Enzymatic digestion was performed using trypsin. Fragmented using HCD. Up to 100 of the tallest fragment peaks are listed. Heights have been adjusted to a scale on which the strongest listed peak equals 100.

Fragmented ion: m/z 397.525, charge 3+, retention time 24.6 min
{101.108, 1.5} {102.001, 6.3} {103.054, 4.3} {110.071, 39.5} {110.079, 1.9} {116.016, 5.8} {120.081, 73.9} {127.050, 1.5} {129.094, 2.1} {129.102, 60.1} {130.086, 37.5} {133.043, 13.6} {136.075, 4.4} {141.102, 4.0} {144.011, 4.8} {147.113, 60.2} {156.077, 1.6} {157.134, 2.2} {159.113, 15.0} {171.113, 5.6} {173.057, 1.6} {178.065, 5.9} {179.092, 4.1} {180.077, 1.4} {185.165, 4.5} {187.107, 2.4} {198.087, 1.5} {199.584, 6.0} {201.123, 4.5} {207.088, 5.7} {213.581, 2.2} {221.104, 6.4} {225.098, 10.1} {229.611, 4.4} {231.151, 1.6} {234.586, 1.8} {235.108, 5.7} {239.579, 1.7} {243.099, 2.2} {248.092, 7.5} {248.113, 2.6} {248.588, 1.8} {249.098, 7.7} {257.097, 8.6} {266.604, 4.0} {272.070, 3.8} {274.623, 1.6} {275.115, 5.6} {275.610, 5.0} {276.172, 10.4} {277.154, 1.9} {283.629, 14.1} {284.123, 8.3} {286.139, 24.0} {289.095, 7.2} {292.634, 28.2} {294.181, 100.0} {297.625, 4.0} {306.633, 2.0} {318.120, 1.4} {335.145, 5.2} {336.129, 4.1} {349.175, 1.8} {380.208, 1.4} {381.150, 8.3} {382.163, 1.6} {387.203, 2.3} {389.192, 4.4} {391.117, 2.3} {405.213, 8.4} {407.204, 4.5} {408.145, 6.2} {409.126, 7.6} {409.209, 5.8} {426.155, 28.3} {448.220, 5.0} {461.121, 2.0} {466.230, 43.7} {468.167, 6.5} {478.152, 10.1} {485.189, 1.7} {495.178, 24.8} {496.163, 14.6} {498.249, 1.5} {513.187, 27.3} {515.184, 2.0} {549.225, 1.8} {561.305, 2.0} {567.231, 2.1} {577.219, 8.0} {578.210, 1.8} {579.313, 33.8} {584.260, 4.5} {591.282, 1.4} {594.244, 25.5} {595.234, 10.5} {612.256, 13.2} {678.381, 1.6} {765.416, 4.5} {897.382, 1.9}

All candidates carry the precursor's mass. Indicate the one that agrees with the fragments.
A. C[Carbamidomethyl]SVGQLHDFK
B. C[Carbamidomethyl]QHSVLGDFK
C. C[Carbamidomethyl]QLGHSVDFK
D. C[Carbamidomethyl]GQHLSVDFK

C[Carbamidomethyl]QHSVLGDFK, choice B. How many b and y ions does each candidate match? 4 for A, 15 for B, 5 for C and 4 for D.

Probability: 99%
Annotation: 147.113 y(1); 294.181 y(2); 409.209 y(3); 466.230 y(4); 579.313 y(5); 678.381 y(6); 765.416 y(7); 289.095 b(2); 426.155 b(3); 213.581 b(3)++; 513.187 b(4); 257.097 b(4)++; 612.256 b(5); 306.633 b(5)++; 897.382 b(8); 129.102 y(1)-H2O; 130.086 y(1)-NH3; 276.172 y(2)-H2O; 277.154 y(2)-NH3; 448.220 y(4)-H2O; 561.305 y(5)-H2O; 272.070 b(2)-NH3; 408.145 b(3)-H2O; 409.126 b(3)-NH3; 495.178 b(4)-H2O; 496.163 b(4)-NH3; 248.092 b(4)-H2O++; 594.244 b(5)-H2O; 595.234 b(5)-NH3; 297.625 b(5)-H2O++; 133.043 a(1); 485.189 a(4); 584.260 a(5); 159.113 internal-SV-CO; 171.113 internal-LG; 173.057 internal-GD; 187.107 internal-SV; 207.088 internal-HS-H2O; 225.098 internal-HS; 286.139 internal-LGD; 101.108 imm(K); 110.071 imm(H); 120.081 imm(F)